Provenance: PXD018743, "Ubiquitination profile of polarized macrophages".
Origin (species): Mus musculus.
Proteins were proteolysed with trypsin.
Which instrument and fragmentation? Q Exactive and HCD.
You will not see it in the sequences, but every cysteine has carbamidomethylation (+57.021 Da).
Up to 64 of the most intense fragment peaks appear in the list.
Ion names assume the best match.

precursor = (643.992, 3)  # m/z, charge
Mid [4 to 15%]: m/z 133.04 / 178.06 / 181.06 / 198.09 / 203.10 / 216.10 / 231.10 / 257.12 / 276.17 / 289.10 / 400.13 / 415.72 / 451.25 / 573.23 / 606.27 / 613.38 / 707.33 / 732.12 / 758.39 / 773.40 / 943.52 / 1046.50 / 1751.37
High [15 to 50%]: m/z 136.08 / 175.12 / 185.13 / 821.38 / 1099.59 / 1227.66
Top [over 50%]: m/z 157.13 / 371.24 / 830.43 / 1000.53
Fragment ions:
y1 +R: 175.12
y3 +PV: 371.24
y4 +K(gg): 613.38
y5 +C: 773.40
y6 +G: 830.43
y6++: 415.72
y7 +L: 943.52
y8 +G: 1000.53
y9 +V: 1099.59
y11 +GA: 1227.66
y13++ +CQ: 758.39
b2 +AL: 185.13
a2: 157.13
internal TE-CO: 203.10
internal TE: 231.10
internal QGA: 257.12
internal CQ: 289.10
Imm-C(cam): 133.04
Putative peptide: ALTECQGAVGLGCK(gg)PVR
Confidence: secure
Formula: C79H136N26O26S2; Backbone bonds with an ion: 11 of 16; Organism: Mus musculus; Neutral mass: 1928.954 Da